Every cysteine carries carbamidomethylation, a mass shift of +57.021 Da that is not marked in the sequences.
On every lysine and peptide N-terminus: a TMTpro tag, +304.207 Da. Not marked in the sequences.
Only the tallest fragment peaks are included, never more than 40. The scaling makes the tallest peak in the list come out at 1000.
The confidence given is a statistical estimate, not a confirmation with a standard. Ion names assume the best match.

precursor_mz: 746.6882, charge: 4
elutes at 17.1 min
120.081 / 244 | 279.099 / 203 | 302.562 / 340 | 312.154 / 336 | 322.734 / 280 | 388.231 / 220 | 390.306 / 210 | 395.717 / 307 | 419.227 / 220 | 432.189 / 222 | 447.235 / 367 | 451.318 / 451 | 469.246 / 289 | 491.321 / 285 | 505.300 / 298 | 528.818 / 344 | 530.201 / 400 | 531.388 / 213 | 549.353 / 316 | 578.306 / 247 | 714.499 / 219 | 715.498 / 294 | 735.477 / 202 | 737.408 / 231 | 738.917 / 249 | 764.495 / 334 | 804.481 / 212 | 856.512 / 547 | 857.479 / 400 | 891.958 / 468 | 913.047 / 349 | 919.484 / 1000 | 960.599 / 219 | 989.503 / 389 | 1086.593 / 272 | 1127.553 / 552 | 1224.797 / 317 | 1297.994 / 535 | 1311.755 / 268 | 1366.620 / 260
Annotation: [(451.318, "y1 +K"), (764.495, "y4 +DVV"), (960.599, "y6 +PV"), (1311.755, "y9 +STY"), (531.388, "b2 +LL"), (715.498, "b4 +LA"), (390.306, "a1")]
Candidate: LLLAGGTSGIVSWLSTYPVDVVK
ID confidence: strong
PTMs: only the fixed ones | Molecular formula: C127[13C]14H229N27[15N]4O38 | Theoretical neutral mass: 2982.7291 Da | Error: -1.8 ppm | Backbone bonds with an ion: 6 of 22 | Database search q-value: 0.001 | From protein: Mitochondrial basic amino acids transporter (SLC25A29, Q8N8R3) | Location: 192-214 | Taxon: Homo sapiens | Measured neutral mass: 2982.724 Da | Residues the ladder does not order: L1-L2, L3-A4, G5-L14, S15-Y17, P18-V19, D20-V22

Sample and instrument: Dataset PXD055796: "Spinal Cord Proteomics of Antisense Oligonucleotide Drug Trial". In terms of species, the sample is from Homo sapiens. Conditions of this sample: run type: fraction series; material: spinal cord tissue; extract: high-pH reversed-phase peptide fraction; fraction: 55. Digested with trypsin. The measurements used Orbitrap Astral as the mass spectrometer and HCD for fragmentation.